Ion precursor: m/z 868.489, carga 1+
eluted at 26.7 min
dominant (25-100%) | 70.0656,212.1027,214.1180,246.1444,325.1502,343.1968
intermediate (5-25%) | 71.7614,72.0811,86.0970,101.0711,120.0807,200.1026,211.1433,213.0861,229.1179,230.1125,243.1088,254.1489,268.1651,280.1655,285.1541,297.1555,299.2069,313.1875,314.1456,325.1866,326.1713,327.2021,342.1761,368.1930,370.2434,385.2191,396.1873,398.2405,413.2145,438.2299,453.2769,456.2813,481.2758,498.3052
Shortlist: {"AQGGVLPNI": "tentative, 60%", "NQVALPNI": "tentative, 40%"}
More than one peptide fits the precursor and some of the fragments.
Precursor neutral mass: 867.482 Da
Peak labels (first sequence): 70.0656 Imm-P | 72.0811 Imm-V | 86.0970 Imm-L/I | 101.0711 Imm-Q | 200.1026 b2 | 214.1180 int. GGV | 243.1088 int. QGG | 246.1444 y2 | 314.1456 b4 | 325.1866 y3-H2O | 327.2021 int. GGVL | 342.1761 int. QGGV | 343.1968 y3 | 385.2191 a5 | 396.1873 b5-NH3 | 413.2145 b5 | 456.2813 y4

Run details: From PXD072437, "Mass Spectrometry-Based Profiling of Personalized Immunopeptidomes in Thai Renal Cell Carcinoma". The biological material was derived from Homo sapiens. Experimental condition: material: kidney tumour tissue; clinical group: renal cell carcinoma; extract: HLA class I immunopeptides (W6/32 immunoprecipitation); fraction: 4. No protease step here; the peptides were measured undigested. Note that the instrument was Q Exactive HF.